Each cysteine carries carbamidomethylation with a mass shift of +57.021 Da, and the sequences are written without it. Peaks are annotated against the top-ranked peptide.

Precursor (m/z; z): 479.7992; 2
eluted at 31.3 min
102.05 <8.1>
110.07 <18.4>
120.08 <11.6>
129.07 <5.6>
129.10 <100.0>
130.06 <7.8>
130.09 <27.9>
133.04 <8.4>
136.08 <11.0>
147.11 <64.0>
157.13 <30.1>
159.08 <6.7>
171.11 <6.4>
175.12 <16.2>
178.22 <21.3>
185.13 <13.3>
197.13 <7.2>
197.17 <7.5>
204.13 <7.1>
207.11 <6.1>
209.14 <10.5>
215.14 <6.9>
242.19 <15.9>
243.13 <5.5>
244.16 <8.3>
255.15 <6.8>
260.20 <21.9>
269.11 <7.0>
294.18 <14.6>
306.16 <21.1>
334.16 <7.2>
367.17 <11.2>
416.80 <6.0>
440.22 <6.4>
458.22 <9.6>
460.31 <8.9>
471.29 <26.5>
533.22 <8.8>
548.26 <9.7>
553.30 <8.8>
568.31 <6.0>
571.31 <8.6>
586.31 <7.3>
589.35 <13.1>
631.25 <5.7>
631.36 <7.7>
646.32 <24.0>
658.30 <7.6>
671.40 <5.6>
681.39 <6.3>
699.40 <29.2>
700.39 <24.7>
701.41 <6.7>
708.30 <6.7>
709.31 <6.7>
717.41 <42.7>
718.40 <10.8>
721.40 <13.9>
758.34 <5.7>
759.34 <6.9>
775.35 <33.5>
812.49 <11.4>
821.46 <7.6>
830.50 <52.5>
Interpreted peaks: 147.11 is y1 +K; 260.20 is y2 +I; 717.41 is y6; 830.50 is y7 +L; 242.19 is b2 +KL; 699.40 is b6; 812.49 is b7 +I; 129.10 is y1-H2O; 130.09 is y1-NH3; 586.31 is y5-H2O; 700.39 is y6-NH3; 681.39 is b6-H2O; 471.29 is precursor-NH3++; 458.22 is int(LESQ); 102.05 is imm. E
Ranking:
1. KLLESQIK	0.55
Precursor neutral mass: 957.584 Da

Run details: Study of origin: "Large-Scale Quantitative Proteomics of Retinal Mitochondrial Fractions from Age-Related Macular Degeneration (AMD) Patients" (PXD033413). Sample species: Homo sapiens. Sample details: material: retinal pigment epithelium, organelle-enriched fraction; clinical group: early AMD (Minnesota Grading System stage 2). Proteolysis was carried out with trypsin. Mass spectrometer: Orbitrap Fusion Lumos.